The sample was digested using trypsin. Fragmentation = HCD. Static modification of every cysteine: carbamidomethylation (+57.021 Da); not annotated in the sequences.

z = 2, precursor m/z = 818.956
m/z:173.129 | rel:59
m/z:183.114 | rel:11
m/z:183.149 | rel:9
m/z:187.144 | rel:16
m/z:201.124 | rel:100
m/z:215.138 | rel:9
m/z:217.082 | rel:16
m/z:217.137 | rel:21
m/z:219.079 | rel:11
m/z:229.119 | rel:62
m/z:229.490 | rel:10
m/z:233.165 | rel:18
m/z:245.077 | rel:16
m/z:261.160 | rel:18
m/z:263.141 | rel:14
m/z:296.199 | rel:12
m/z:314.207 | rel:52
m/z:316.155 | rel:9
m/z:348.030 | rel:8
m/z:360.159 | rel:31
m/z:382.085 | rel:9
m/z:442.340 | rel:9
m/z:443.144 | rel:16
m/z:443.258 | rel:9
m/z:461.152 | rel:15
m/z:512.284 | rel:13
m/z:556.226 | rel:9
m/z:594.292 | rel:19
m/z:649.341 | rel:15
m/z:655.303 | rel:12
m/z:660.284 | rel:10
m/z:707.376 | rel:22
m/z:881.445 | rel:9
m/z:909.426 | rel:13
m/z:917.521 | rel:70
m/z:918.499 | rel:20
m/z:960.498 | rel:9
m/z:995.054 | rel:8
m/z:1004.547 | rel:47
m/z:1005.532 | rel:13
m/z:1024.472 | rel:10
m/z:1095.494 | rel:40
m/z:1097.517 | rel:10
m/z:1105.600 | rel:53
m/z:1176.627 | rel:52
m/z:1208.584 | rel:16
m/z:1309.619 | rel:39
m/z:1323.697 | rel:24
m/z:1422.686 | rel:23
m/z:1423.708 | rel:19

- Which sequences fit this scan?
  SLLFATSPIINTTMK, confident

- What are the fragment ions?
  201.124 [b2]; 917.521 [y8]; 173.129 [a2]; 1105.600 [y10]; 1176.627 [y11]; 314.207 [b3]; 1004.547 [y9]; 1323.697 [y12]; 707.376 [y6]; 594.292 [y5]; 233.165 [internal LF-CO]; 261.160 [internal LF]; 296.199 [b3-H2O]; 183.114 [b2-H2O]
Probable co-eluting peptide: IDMIDESEVLTIADEMHHIDK, charge 3, m/z 818.72; its peaks: 229.119 [b2]; 360.159 [b3]; 512.284 [y4]; 649.341 [y5]; 909.426 [y7]; 1095.494 [y9]; 1309.619 [y11]